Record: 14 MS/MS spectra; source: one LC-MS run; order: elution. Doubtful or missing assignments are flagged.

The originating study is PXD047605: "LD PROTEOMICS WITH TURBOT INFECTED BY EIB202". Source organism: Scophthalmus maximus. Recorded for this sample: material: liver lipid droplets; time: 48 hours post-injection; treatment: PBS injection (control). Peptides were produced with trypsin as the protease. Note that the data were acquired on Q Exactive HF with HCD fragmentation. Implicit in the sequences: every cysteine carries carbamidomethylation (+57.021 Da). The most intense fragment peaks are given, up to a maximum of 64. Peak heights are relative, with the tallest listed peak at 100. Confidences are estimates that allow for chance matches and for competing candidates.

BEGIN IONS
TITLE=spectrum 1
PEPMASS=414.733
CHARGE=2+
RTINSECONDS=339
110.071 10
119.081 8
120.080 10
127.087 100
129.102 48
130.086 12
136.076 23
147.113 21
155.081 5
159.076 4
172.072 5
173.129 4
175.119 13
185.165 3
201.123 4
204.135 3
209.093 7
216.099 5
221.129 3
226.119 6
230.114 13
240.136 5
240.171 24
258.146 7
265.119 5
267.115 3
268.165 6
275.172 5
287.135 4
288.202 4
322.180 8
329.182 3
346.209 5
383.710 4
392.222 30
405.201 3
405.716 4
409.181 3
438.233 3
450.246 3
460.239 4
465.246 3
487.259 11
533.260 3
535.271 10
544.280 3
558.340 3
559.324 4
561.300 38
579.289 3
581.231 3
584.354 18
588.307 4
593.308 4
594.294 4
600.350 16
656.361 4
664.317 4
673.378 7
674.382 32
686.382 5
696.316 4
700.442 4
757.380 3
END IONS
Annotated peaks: no assignments
Peptide candidates: no peptide assigned

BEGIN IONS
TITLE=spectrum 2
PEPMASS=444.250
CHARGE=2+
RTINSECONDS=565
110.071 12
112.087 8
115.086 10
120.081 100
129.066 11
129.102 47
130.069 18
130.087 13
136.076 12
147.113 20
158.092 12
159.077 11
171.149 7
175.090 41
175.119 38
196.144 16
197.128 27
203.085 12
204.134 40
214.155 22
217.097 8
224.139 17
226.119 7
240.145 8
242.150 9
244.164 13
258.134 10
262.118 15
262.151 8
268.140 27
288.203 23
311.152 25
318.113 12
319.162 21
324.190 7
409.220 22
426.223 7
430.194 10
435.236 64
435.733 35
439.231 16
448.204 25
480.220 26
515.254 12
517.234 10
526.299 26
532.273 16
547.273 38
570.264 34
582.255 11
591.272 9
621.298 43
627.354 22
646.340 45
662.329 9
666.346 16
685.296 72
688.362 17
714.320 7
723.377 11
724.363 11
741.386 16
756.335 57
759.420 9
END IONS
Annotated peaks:
| m/z | ion |
|---|---|
| 129.102 | y1-H2O |
| 130.087 | y1-NH3 |
| 147.113 | y1 |
| 204.134 | y2 |
| 214.155 | a2 |
| 224.139 | b2-H2O |
| 242.150 | b2 |
| 319.162 | y3 |
| 324.190 | b3-NH3 |
| 430.194 | y4-H2O |
| 435.236 | parent-H2O 2+ |
| 435.733 | parent-NH3 2+ |
| 448.204 | y4 |
| 547.273 | y5 |
| 646.340 | y6 |
| 666.346 | b6-H2O |
| 759.420 | y7 |
Peptide candidates:
1. QLVVEDGK 90%

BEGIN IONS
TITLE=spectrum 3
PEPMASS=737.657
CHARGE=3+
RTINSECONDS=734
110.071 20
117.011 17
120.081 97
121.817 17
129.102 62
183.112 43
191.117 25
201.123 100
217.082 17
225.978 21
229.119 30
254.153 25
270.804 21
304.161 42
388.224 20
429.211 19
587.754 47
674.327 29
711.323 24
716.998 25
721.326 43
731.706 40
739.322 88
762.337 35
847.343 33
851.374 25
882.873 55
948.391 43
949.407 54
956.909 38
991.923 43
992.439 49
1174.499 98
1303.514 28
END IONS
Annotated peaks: no assignments
Peptide candidates: no confident match

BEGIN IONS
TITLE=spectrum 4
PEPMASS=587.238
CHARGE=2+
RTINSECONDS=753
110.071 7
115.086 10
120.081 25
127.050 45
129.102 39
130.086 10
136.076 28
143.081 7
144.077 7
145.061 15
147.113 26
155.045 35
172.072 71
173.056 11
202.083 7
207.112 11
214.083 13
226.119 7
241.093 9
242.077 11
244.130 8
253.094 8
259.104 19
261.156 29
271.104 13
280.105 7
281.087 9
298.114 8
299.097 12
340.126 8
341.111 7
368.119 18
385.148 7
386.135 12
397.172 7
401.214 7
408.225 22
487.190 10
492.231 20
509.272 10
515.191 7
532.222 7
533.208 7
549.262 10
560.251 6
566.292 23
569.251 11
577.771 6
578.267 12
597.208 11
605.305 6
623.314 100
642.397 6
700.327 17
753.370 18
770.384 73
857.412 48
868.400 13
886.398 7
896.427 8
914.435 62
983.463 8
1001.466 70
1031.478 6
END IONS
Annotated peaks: no assignments
Peptide candidates: none found
Seems to contain ions of: GNSGSFGGTFNK, 2+, precursor 586.77. Ions: y1 147.113, b2 172.072, b3 259.104, y2 261.156, y3 408.225, y4 509.272, y5 566.292, y6 623.314, y7 770.384, y8 857.412, y9 914.435, y10 1001.466

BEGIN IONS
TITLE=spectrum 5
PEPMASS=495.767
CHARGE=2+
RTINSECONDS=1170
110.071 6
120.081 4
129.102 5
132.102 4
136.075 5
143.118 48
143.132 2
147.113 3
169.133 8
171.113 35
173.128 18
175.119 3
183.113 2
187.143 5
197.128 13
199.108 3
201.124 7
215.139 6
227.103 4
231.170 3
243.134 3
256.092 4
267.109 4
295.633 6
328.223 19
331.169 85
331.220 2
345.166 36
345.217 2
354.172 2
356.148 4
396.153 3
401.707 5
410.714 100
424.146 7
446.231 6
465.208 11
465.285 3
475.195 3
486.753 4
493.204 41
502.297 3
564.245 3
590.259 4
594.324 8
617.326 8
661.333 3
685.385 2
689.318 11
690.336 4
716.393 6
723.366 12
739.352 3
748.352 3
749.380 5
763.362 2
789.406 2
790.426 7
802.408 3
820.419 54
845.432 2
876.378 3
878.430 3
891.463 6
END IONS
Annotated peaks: no assignments
Peptide candidates: not identified

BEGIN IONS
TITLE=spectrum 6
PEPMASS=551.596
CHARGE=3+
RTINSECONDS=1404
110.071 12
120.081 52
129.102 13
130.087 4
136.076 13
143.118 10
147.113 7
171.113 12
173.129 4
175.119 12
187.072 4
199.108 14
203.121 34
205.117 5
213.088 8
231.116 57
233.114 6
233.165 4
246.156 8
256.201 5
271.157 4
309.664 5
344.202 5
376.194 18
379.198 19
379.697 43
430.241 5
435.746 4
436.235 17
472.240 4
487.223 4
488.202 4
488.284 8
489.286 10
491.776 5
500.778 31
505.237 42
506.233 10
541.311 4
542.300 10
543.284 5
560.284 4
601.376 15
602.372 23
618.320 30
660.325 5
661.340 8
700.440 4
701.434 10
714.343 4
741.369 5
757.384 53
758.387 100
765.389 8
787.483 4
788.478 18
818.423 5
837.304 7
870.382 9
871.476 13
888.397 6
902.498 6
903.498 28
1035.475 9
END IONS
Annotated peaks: no assignments
Peptide candidates: not identified

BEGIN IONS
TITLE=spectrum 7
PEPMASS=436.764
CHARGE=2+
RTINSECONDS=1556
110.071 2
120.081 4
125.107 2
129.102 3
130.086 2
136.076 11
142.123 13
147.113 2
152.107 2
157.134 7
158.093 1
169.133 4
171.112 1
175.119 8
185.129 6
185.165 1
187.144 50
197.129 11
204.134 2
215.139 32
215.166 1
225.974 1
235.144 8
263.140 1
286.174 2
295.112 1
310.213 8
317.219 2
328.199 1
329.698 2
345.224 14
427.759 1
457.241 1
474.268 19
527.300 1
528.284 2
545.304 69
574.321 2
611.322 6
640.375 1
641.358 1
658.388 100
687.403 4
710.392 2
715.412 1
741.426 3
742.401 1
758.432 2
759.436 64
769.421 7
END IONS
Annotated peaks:
| m/z | ion |
|---|---|
| 157.134 | IA-CO internal |
| 158.093 | y1-NH3 |
| 171.112 | GL internal |
| 175.119 | y1 |
| 185.129 | IA internal |
| 187.144 | a2 |
| 197.129 | b2-H2O |
| 215.139 | b2 |
| 286.174 | TIA internal |
| 310.213 | b3-H2O |
| 328.199 | y3-NH3 |
| 329.698 | y6 2+ |
| 345.224 | y3 |
| 427.759 | parent-H2O 2+ |
| 457.241 | y4-NH3 |
| 474.268 | y4 |
| 545.304 | y5 |
| 640.375 | y6-H2O |
| 641.358 | y6-NH3 |
| 658.388 | y6 |
| 741.426 | y7-H2O |
| 759.436 | y7 |
Peptide candidates:
1. ITIAEGLR 95%

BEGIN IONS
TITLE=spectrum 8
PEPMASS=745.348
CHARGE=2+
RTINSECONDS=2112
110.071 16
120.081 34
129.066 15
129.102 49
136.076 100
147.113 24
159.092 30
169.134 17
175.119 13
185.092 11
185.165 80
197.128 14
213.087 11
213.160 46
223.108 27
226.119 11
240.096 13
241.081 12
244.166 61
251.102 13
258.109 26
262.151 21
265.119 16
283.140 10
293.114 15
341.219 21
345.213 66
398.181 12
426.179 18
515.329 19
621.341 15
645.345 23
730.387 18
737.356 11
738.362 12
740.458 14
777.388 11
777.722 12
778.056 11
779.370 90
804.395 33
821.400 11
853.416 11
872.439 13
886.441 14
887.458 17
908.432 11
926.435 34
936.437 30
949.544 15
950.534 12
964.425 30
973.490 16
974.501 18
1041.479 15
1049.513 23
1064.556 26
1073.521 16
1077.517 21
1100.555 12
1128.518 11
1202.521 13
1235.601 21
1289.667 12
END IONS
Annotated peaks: no assignments
Peptide candidates: no peptide assigned

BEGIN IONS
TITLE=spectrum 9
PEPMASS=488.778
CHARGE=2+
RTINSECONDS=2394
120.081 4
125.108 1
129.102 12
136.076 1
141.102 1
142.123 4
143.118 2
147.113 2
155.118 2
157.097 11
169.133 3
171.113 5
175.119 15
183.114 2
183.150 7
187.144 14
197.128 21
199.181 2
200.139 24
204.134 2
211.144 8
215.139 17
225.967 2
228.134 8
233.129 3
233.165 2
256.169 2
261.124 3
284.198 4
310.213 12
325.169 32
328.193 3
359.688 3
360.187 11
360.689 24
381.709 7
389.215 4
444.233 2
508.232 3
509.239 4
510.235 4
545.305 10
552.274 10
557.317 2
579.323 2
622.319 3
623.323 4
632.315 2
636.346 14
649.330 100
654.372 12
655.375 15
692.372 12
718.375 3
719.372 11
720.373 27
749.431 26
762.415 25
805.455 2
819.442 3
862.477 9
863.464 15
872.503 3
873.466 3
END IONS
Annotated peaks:
| m/z | ion |
|---|---|
| 136.076 | Imm-Y |
| 175.119 | y1 |
| 183.150 | LP-CO internal |
| 187.144 | a2 |
| 197.128 | b2-H2O |
| 211.144 | LP internal |
| 215.139 | b2 |
| 233.129 | PY-CO internal |
| 261.124 | PY internal |
| 310.213 | b3-H2O |
| 325.169 | y5 2+ |
| 381.709 | y6 2+ |
| 389.215 | y3 |
| 552.274 | y4 |
| 649.330 | y5 |
| 762.415 | y6 |
| 863.464 | y7 |
Peptide candidates:
1. LTLPYVDR 95%

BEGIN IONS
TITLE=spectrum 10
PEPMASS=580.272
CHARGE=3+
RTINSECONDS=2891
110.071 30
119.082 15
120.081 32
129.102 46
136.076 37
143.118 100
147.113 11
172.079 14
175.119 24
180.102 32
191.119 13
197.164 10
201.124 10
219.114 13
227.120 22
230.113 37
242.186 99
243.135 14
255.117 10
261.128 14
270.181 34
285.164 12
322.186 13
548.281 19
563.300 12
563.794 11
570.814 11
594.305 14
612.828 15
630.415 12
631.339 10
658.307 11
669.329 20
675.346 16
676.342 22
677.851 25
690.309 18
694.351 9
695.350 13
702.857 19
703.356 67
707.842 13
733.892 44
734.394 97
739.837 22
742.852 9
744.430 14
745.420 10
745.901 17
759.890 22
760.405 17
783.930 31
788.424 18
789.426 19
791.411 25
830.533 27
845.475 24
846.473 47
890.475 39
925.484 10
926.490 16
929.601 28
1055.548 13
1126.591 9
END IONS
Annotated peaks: no assignments
Peptide candidates: no reliable match

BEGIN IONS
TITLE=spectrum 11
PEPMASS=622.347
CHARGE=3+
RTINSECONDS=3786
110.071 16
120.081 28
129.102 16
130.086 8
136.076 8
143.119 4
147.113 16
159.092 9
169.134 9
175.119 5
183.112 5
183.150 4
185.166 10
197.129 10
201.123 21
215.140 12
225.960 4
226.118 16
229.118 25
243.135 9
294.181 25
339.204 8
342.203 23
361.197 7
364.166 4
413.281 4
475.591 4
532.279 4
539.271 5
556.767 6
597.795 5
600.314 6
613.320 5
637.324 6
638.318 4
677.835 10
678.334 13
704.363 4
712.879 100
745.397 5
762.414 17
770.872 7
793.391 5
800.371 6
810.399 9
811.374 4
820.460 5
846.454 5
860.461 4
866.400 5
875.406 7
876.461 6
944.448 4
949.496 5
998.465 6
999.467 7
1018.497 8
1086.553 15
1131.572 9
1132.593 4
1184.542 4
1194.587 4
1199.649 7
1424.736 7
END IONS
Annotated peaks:
| m/z | ion |
|---|---|
| 110.071 | Imm-H |
| 120.081 | Imm-F |
| 129.102 | y1-H2O |
| 130.086 | y1-NH3 |
| 147.113 | y1 |
| 169.134 | VP-CO internal |
| 197.129 | VP internal |
| 201.123 | a2 |
| 226.118 | PQ internal |
| 229.118 | b2 |
| 294.181 | y2 |
| 339.204 | PQI internal |
| 342.203 | b3 |
| 600.314 | y10 2+ |
| 704.363 | y12-NH3 2+ |
| 712.879 | y12 2+ |
| 762.414 | y13 2+ |
| 820.460 | y7 |
| 876.461 | y15 2+ |
| 949.496 | y8 |
| 1086.553 | y9 |
| 1199.649 | y10 |
| 1424.736 | y12 |
Peptide candidates:
1. LDLVPQIHEEGNLLFK 90%

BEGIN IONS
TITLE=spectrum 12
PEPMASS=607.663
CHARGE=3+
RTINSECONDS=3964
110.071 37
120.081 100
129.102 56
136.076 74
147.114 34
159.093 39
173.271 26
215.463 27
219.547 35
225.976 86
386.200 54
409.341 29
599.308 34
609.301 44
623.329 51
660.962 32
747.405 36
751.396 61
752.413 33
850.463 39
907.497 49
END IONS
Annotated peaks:
| m/z | ion |
|---|---|
| 120.081 | Imm-F |
| 129.102 | y1-H2O |
| 147.114 | y1 |
| 386.200 | b5 |
| 623.329 | y5 |
| 751.396 | y6 |
| 850.463 | y7 |
| 907.497 | y8 |
Peptide candidates:
1. GGSLAVITSQGVQDFLTK 90%

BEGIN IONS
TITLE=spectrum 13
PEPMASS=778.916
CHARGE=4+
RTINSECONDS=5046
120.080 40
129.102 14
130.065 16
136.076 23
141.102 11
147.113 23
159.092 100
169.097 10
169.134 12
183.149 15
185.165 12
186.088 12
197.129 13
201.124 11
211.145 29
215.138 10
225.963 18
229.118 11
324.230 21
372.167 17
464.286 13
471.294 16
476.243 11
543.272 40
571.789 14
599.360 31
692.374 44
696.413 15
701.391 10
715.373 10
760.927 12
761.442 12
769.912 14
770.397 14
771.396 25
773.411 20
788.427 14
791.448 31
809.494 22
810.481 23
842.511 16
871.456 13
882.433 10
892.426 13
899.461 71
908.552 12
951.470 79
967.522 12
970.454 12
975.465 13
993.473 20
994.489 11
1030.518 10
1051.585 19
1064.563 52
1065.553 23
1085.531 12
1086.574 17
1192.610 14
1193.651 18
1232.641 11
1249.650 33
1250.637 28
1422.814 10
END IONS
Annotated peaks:
| m/z | ion |
|---|---|
| 129.102 | y1-H2O |
| 147.113 | y1 |
| 159.092 | Imm-W |
| 696.413 | y6 |
| 701.391 | y20 3+ |
| 760.927 | y14 2+ |
| 809.494 | y7 |
| 810.481 | y15 2+ |
| 892.426 | b8-H2O |
| 908.552 | y8 |
| 951.470 | b18-H2O 2+ |
| 967.522 | y18 2+ |
| 993.473 | b9-H2O |
| 1051.585 | y20 2+ |
Peptide candidates:
1. AEHQTELTTPAAGWVVDLDGLVLAEVLHK 80%

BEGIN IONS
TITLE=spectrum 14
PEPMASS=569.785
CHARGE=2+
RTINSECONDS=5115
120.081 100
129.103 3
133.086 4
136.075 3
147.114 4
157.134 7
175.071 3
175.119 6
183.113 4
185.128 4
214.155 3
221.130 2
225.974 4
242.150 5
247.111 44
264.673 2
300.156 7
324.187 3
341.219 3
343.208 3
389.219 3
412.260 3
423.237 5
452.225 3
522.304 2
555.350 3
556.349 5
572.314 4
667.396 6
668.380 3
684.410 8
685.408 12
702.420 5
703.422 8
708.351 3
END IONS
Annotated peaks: no assignments
Peptide candidates: no peptide assigned